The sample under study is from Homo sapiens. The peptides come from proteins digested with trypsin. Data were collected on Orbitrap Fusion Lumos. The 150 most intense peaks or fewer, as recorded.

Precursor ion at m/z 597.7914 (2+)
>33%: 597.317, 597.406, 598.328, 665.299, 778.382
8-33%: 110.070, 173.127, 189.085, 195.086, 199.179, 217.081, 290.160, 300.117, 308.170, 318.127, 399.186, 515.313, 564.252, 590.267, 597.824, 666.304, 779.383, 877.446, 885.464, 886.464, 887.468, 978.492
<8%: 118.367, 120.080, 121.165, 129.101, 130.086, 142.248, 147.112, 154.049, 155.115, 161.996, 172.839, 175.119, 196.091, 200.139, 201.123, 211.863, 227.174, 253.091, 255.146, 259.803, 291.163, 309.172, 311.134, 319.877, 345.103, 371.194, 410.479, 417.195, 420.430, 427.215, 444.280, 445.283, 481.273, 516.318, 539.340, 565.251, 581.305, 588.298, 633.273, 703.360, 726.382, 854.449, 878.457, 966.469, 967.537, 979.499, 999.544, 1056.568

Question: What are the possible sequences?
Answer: SETVLTC[+57.0215]ATGR
Confidence: 99%

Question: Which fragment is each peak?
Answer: 175.119 y1, 564.252 y5, 665.299 y6, 778.382 y7, 877.446 y8, 978.492 y9, 217.081 b2, 318.127 b3, 417.195 b4, 300.117 b3-H2O, 399.186 b4-H2O, 189.085 a2, 173.127 internal TV-CO, 201.123 internal TV, 565.251 y5 M+1, 666.304 y6 M+1, 779.383 y7 M+1, 878.457 y8 M+1, 979.499 y9 M+1
Looks chimeric with: HGLPSADAPSLK (2+, m/z 596.82): 147.112 y1, 195.086 b2, 308.170 b3, 444.280 y4, 515.313 y5, 885.464 y9